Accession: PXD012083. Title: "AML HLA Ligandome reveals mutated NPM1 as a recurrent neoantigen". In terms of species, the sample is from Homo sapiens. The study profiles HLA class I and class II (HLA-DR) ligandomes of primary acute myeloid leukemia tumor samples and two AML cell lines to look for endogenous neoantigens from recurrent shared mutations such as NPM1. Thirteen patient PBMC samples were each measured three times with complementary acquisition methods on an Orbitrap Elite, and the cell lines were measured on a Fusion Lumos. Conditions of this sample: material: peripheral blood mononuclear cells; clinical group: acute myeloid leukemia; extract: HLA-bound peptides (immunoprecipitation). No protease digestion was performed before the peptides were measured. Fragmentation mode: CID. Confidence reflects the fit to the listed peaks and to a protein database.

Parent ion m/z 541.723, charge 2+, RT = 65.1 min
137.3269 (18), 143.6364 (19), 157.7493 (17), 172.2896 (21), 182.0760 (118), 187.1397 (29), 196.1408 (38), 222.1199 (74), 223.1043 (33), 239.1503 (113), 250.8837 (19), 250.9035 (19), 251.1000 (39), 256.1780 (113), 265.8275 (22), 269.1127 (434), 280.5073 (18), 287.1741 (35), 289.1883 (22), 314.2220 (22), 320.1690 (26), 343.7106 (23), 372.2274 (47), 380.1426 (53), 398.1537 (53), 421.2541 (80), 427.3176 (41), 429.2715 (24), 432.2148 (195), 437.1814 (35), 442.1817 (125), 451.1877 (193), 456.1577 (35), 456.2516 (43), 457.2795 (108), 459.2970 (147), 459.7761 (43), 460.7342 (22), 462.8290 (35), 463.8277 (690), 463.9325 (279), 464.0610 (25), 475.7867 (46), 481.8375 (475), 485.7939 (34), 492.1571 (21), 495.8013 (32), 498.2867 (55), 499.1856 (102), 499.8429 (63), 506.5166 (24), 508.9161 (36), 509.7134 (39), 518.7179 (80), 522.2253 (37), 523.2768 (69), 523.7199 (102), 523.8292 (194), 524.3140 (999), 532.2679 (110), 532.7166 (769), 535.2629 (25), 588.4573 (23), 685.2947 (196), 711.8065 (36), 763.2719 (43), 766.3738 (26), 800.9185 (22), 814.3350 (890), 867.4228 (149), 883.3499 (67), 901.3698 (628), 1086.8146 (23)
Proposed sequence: YRDSYESY (firm)
Molecular formula: C48H63N11O18
Monoisotopic mass: 1081.4353 Da
Intensity explained: 40%
Backbone bonds with an ion: 5 of 7
Precursor neutral mass: 1081.431 Da
Fragment assignments:
251.1000,y2-18
269.1127,y2
320.1690,b2
380.1426,y3-18
398.1537,y3
442.1817,b7-18(2+)
451.1877,b7(2+)
522.2253,b4
532.7166,prec-18(2+)
685.2947,b5
763.2719,y6
814.3350,b6
883.3499,b7-18
901.3698,b7